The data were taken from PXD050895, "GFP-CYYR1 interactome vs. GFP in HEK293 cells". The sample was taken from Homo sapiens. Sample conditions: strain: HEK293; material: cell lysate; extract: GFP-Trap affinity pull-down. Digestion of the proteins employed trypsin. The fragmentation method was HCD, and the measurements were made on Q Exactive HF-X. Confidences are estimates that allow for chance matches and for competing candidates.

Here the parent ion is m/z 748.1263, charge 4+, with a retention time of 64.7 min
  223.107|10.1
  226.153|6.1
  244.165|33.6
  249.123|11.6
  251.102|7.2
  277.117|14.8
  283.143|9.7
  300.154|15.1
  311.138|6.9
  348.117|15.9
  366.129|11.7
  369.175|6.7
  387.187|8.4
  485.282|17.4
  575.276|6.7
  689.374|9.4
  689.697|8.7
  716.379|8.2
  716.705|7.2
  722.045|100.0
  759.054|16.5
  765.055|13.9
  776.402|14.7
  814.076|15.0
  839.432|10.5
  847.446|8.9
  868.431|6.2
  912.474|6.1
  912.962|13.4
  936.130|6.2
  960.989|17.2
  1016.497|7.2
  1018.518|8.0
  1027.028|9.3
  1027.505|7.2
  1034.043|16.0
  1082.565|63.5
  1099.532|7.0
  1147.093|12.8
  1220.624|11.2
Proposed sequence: ALN(+0.98)SYFEPPVEESALERRPETISEPK, fairly confident
PTMs: deamidation on N3
Chemical formula: C132H205N33O46
Calculated monoisotopic mass: 2988.4716 Da
Mass error: +1.5 ppm
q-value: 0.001
Source protein: Tyrosyl-DNA phosphodiesterase 2 (TDP2, O95551)
Position in protein: 57-82
Protein's organism: Homo sapiens
Stretches of unproven order: A1-N3, P9-E24, P25-K26
Annotated peaks: 244.165 = y2, 1034.043 = y18²⁺, 689.697 = y18³⁺, 1082.565 = y19²⁺, 722.045 = y19³⁺, 1147.093 = y20²⁺, 765.055 = y20³⁺, 1220.624 = y21²⁺, 814.076 = y21³⁺, 868.431 = y22³⁺, 300.154 = b3, 387.187 = b4, 226.153 = y2-H2O, 369.175 = b4-H2O, 223.107 = internal-SY-CO, 249.123 = internal-FE-CO, 251.102 = internal-SY, 277.117 = internal-FE, 283.143 = internal-YF-CO, 311.138 = internal-YF, 348.117 = internal-N(+0.98)SY-H2O, 366.129 = internal-N(+0.98)SY